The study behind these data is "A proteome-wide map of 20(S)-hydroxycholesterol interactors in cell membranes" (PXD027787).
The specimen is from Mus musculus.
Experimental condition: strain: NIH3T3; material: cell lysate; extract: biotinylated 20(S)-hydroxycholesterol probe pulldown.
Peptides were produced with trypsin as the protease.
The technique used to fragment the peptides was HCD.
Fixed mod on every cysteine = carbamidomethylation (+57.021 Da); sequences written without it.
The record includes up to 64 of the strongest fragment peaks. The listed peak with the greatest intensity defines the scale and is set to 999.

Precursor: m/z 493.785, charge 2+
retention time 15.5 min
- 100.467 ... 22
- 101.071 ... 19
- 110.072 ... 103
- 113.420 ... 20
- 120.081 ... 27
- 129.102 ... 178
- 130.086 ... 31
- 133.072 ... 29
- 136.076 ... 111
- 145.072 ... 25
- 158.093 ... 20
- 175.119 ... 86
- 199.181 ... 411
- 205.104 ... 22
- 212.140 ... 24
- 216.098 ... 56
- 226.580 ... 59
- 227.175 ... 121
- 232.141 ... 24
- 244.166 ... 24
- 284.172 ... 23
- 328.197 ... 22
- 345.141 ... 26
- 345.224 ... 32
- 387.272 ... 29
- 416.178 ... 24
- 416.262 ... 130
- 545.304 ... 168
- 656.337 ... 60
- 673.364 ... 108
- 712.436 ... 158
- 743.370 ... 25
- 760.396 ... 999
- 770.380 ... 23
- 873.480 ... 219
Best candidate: ILSQEALGR, very strong
Modified residues: none | Chemical formula: C42H75N13O14 | Calculated mass: 985.5556 Da | Share of listed intensity explained: 74% | Species: Mus musculus | Specificity: one end was not made by the enzyme
Peak identities:
175.119  y1+ +R
232.141  y2+ +G
345.224  y3+ +L
416.262  y4+ +A
545.304  y5+ +E
673.364  y6+ +Q
760.396  y7+ +S
873.480  y8+ +L
227.175  b2+ +IL
158.093  y1-NH3+
328.197  y3-NH3+
656.337  y6-NH3+
743.370  y7-NH3+
199.181  a2+
216.098  internal-SQ
345.141  internal-SQE
416.178  internal-SQEA
101.071  imm. Q